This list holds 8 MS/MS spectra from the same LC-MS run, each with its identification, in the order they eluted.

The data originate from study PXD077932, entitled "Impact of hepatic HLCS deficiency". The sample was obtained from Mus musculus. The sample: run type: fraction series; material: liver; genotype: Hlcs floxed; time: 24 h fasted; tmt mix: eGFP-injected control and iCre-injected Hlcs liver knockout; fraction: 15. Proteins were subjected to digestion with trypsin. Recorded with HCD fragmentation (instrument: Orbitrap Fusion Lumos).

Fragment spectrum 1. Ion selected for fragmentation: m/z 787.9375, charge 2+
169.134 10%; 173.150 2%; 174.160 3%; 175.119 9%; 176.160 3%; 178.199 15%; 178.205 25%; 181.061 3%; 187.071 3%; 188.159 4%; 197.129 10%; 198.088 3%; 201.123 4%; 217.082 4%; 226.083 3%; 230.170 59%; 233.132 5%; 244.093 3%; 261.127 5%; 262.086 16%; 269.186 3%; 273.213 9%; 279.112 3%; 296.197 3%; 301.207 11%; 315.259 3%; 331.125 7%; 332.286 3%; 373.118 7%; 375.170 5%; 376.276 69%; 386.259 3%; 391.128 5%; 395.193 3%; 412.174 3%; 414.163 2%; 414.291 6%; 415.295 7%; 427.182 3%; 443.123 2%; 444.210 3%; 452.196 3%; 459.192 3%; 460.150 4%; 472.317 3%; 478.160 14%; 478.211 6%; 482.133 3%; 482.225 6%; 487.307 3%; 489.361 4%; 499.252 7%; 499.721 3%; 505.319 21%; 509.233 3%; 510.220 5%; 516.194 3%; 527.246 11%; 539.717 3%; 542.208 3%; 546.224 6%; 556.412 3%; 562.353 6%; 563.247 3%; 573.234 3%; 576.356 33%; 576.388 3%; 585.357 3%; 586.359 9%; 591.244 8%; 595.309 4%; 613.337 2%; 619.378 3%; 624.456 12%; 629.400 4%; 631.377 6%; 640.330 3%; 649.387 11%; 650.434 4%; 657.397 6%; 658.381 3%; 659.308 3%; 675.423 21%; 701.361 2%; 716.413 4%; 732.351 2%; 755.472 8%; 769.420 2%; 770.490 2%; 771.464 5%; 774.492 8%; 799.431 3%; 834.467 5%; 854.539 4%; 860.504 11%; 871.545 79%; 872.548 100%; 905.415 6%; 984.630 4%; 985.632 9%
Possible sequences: {"ISENM(+15.99)IPVVAEK(+229.16)": "99%"}
Explained intensity: 43%; Bonds covered: 9 of 11
Interpreted peaks:
376.276,y1 +K(+229.16)
505.319,y2 +E
576.356,y3 +A
675.423,y4 +V
774.492,y5 +V
871.545,y6 +P
984.630,y7 +I
201.123,b2 +IS
444.210,b4 +EN
591.244,b5 +M(+15.99)
487.307,y2-H2O
427.182,b4-NH3
527.246,b5-CH4SO
573.234,b5-H2O
640.330,b6-CH4SO
563.247,a5
296.197,internal PVV
331.125,internal SEN
373.118,internal ENM(+15.99)-H2O
375.170,internal NM(+15.99)I
391.128,internal ENM(+15.99)
478.160,internal SENM(+15.99)
230.170,cleaved tag

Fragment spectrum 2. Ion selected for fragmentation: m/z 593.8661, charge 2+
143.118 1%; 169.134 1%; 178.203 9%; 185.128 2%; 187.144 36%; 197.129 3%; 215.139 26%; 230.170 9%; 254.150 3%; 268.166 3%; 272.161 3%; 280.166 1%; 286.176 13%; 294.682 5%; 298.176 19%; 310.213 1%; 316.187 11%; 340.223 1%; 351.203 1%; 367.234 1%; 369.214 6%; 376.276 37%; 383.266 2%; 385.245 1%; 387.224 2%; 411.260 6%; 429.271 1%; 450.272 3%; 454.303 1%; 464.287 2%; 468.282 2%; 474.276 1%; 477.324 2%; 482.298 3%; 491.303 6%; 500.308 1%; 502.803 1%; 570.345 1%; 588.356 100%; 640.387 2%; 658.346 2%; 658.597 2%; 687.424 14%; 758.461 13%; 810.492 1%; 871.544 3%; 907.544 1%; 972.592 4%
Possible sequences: {"TITIAVPDK(+229.16)": "99%"}
Explained intensity: 84%; Bonds covered: 7 of 8
Interpreted peaks:
376.276,y1 +K(+229.16)
491.303,y2 +D
588.356,y3 +P
687.424,y4 +V
758.461,y5 +A
871.544,y6 +I
972.592,y7 +T
215.139,b2 +TI
316.187,b3 +T
429.271,b4 +I
500.308,b5 +A
474.276,y2-NH3
570.345,y3-H2O
197.129,b2-H2O
298.176,b3-H2O
411.260,b4-H2O
482.298,b5-H2O
187.144,a2
185.128,internal IA
268.166,internal AVP
286.176,internal TIA
385.245,internal TIAV
230.170,cleaved tag

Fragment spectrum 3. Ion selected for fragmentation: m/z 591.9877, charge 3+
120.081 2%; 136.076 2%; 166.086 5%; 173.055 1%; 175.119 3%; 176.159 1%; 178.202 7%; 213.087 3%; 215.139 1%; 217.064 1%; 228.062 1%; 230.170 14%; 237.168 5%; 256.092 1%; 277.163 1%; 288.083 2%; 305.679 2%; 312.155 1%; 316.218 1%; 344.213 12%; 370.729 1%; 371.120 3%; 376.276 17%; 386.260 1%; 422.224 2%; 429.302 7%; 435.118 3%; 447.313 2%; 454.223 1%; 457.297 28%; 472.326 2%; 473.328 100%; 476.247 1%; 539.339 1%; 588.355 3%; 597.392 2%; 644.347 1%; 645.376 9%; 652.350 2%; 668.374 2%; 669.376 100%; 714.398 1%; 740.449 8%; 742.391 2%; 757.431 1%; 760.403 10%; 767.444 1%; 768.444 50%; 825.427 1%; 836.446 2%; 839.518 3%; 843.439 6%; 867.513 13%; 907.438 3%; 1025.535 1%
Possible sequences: {"(+229.16)-NLPDVVM(+15.99)N(+0.98)GDPK(+229.16)": "90%"}
Explained intensity: 88%; Bonds covered: 10 of 11
Interpreted peaks:
376.276,y1 +K(+229.16)
473.328,y2 +P
237.168,y2++
588.355,y3 +D
645.376,y4 +G
760.403,y5 +N(+0.98)
907.438,y6 +M(+15.99)
454.223,y6++
344.213,b1 +(+229.16)-N
457.297,b2 +L
669.376,b4 +PD
768.444,b5 +V
867.513,b6 +V
742.391,y5-H2O
843.439,y6-CH4SO
422.224,y6-CH4SO++
652.350,b4-NH3
316.218,a1
429.302,a2
740.449,a5
839.518,a6
173.055,internal N(+0.98)G
213.087,internal PD
288.083,internal N(+0.98)GD
312.155,internal PDV
435.118,internal M(+15.99)N(+0.98)GD
230.170,cleaved tag

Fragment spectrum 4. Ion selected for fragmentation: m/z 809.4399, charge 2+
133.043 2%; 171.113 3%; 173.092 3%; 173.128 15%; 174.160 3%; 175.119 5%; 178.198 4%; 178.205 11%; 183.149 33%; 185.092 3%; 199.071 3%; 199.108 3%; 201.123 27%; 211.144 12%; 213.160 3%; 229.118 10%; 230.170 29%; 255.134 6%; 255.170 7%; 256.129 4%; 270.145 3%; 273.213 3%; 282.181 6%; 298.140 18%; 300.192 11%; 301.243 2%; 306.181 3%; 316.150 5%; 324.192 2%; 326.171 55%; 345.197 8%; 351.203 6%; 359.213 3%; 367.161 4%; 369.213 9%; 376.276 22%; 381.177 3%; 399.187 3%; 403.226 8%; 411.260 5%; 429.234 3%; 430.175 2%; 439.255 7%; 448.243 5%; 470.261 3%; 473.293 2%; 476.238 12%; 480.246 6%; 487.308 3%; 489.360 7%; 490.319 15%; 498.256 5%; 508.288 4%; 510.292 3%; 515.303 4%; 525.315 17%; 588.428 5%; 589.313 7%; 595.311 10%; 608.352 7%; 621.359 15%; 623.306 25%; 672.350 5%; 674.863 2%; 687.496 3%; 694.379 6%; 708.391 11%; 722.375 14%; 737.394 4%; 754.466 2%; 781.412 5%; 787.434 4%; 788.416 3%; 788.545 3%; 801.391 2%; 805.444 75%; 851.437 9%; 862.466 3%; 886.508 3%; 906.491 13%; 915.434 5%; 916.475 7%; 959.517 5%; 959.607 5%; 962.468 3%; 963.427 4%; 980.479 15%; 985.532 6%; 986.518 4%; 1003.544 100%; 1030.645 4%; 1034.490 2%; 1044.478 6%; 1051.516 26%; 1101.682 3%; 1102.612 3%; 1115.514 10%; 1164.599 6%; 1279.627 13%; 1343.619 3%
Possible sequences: {"SLVESVPTPSMNK(+229.16)": "99%"}
Explained intensity: 43%; Bonds covered: 11 of 12
Interpreted peaks:
376.276,y1 +K(+229.16)
490.319,y2 +N
621.359,y3 +M
708.391,y4 +S
805.444,y5 +P
906.491,y6 +T
1003.544,y7 +P
1102.612,y8 +V
201.123,b2 +SL
300.192,b3 +V
429.234,b4 +E
473.293,y2-NH3
787.434,y5-H2O
788.416,y5-NH3
985.532,y7-H2O
986.518,y7-NH3
282.181,b3-H2O
498.256,b5-H2O
694.379,b7-H2O
173.128,a2
298.140,internal VES-H2O
316.150,internal VES
430.175,internal PSMN
230.170,cleaved tag

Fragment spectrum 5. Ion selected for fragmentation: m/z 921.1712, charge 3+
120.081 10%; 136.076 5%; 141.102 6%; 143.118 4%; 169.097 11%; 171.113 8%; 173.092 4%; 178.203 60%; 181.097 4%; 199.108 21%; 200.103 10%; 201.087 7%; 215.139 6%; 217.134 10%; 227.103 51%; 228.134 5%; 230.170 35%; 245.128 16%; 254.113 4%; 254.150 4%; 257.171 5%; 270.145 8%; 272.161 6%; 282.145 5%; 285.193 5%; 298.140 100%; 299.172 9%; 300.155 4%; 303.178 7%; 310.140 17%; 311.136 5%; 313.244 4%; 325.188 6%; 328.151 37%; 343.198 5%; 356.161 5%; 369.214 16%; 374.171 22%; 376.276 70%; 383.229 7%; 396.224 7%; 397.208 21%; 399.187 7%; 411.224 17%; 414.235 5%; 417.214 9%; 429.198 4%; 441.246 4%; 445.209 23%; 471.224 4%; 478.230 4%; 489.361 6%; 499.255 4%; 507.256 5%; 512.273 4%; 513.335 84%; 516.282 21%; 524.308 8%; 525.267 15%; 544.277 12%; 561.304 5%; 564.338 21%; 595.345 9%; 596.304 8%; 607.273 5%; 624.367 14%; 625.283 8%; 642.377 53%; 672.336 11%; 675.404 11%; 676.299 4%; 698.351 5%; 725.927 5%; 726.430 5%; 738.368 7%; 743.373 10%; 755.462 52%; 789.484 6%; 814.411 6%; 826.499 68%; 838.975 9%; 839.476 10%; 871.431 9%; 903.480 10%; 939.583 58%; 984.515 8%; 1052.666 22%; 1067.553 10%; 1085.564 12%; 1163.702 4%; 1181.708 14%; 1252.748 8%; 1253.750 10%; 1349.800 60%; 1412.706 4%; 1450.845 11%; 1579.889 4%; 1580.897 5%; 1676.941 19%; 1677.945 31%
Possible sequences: {"FPEAVQAAGLTPETPAEILALEHK(+229.16)": "99%"}
Explained intensity: 86%; Bonds covered: 22 of 23
Interpreted peaks:
376.276,y1 +K(+229.16)
513.335,y2 +H
257.171,y2++
642.377,y3 +E
755.462,y4 +L
826.499,y5 +A
939.583,y6 +L
1052.666,y7 +I
1181.708,y8 +E
1252.748,y9 +A
1349.800,y10 +P
675.404,y10++
1450.845,y11 +T
725.927,y11++
1579.889,y12 +E
1676.941,y13 +P
838.975,y13++
245.128,b2 +FP
374.171,b3 +E
445.209,b4 +A
544.277,b5 +V
672.336,b6 +Q
743.373,b7 +A
814.411,b8 +A
871.431,b9 +G
984.515,b10 +L
1085.564,b11 +T
1412.706,b14 +PET
624.367,y3-H2O
1163.702,y8-H2O
356.161,b3-H2O
1067.553,b11-H2O
217.134,a2
417.214,a4
516.282,a5
141.102,internal PA-CO
143.118,internal AV-CO
169.097,internal PA
171.113,internal AV
173.092,internal EA-CO
181.097,internal TP-H2O
199.108,internal TP
200.103,internal QA
201.087,internal EA
215.139,internal LT
227.103,internal PE
228.134,internal VQ
254.150,internal GLT-H2O
270.145,internal TPA
272.161,internal GLT
282.145,internal EAV-H2O
298.140,internal PEA
299.172,internal AVQ
300.155,internal EAV
310.140,internal TPE-H2O
328.151,internal TPE
343.198,internal AGLT
369.214,internal GLTP
397.208,internal PEAV
399.187,internal ETPA
411.224,internal PAEI
429.198,internal TPET
524.308,internal PAEIL
525.267,internal PEAVQ
595.345,internal PAEILA
596.304,internal PEAVQA
625.283,internal PETPAE
120.081,immonium F
230.170,cleaved tag
726.430,y11++ M+1
839.476,y13++ M+1
1253.750,y9 M+1
1580.897,y12 M+1
1677.945,y13 M+1

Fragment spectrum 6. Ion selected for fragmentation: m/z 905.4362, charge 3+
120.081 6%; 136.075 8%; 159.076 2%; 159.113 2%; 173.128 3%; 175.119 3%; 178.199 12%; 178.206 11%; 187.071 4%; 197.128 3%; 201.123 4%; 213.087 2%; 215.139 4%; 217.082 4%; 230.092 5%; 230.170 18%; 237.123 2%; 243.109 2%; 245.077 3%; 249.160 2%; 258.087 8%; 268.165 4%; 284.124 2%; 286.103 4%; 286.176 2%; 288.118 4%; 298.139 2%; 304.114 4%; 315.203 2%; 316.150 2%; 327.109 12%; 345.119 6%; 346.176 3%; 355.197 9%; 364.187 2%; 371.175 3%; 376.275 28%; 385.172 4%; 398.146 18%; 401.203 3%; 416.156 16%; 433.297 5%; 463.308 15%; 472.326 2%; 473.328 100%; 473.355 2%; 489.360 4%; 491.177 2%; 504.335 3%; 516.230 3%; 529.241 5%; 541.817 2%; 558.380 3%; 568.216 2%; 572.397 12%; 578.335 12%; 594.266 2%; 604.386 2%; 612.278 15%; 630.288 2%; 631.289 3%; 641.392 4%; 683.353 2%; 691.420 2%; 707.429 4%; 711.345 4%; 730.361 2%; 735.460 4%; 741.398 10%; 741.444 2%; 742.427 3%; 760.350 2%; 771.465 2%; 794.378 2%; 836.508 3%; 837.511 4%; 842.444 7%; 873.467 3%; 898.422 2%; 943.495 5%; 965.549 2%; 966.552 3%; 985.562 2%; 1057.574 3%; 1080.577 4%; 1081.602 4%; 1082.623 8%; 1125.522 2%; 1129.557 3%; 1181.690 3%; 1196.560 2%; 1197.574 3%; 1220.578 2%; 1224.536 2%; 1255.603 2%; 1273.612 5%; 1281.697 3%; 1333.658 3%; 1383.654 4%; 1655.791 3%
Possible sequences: {"TDSVVDLFSYSVQGSGETTYDSK(+229.16)": "99%"}
Explained intensity: 28%; Bonds covered: 11 of 22
Interpreted peaks:
376.275,y1 +K(+229.16)
463.308,y2 +S
578.335,y3 +D
741.398,y4 +Y
842.444,y5 +T
943.495,y6 +T
1129.557,y8 +GE
1273.612,y10 +GS
217.082,b2 +TD
304.114,b3 +S
730.361,b7
1255.603,y10-H2O
1383.654,y11-H2O
1197.574,y20-NH3++
286.103,b3-H2O
385.172,b4-H2O
268.165,internal SVV-H2O
286.176,internal SVV
288.118,internal GET
401.203,internal DSVV
120.081,immonium F
136.075,immonium Y
230.170,cleaved tag

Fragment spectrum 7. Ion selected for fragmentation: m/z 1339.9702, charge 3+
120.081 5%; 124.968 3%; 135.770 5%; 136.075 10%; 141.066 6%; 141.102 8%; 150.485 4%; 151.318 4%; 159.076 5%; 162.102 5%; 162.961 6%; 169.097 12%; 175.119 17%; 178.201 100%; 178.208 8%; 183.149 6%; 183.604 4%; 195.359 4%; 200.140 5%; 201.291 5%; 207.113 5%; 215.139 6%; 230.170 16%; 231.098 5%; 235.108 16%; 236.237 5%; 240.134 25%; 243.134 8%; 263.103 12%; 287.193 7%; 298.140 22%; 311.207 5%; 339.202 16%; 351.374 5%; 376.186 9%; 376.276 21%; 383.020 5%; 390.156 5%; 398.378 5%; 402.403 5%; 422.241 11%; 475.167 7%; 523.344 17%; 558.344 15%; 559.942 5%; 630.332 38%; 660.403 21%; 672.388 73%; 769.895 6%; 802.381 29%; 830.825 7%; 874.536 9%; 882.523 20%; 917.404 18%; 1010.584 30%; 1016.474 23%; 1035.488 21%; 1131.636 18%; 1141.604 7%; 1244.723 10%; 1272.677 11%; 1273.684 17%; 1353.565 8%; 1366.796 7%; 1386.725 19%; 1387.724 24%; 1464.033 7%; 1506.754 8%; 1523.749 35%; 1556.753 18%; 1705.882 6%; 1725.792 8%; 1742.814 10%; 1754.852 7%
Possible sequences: {"(+229.16)-GTGLNPLQFDNPAELYVDDTGEM(+15.99)YIVDGDGGLNNR at M+3": "85%"}
Explained intensity: 41%; Bonds covered: 12 of 34
Interpreted peaks:
175.119,y1 +R
630.332,y6
802.381,y8 +GD
917.404,y9 +D
1016.474,y10 +V
287.193,b1 +(+229.16)-G
558.344,b4 +TGL
672.388,b5 +N
882.523,b7 +PL
1010.584,b8 +Q
1272.677,b10 +FD
1386.725,b11 +N
298.140,internal PAE
339.202,internal PLQ
120.081,immonium F
136.075,immonium Y
230.170,cleaved tag
1273.684,b10 M+1
1387.724,b11 M+1

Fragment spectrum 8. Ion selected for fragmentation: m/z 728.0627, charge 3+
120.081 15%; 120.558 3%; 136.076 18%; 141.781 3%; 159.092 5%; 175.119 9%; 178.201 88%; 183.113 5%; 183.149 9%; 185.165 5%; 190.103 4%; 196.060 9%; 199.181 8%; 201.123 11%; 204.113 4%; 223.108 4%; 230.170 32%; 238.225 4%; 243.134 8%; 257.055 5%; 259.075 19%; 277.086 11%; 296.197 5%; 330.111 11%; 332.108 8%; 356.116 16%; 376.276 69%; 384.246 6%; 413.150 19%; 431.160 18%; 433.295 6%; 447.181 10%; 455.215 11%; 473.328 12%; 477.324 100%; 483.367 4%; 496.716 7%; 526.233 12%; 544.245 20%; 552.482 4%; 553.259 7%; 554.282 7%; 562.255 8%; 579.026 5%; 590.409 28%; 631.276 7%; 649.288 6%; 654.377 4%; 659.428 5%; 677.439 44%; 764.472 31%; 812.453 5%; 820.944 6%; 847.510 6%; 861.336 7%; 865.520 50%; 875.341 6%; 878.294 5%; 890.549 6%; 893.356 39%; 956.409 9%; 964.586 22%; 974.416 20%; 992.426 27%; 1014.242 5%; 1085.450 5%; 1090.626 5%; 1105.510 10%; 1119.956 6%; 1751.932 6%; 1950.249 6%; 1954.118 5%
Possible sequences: {"EM(+15.99)ATISEDVIIVTSSLTK(+229.16)": "99%"}
Explained intensity: 60%; Bonds covered: 13 of 17
Interpreted peaks:
376.276,y1 +K(+229.16)
477.324,y2 +T
590.409,y3 +L
677.439,y4 +S
764.472,y5 +S
865.520,y6 +T
964.586,y7 +V
277.086,b2 +EM(+15.99)
562.255,b5 +ATI
649.288,b6 +S
893.356,b8 +ED
992.426,b9 +V
1105.510,b10 +I
659.428,y4-H2O
847.510,y6-H2O
259.075,b2-H2O
330.111,b3-H2O
431.160,b4-H2O
544.245,b5-H2O
631.276,b6-H2O
875.341,b8-H2O
974.416,b9-H2O
183.113,internal IS-H2O
201.123,internal IS
332.108,internal SED
230.170,cleaved tag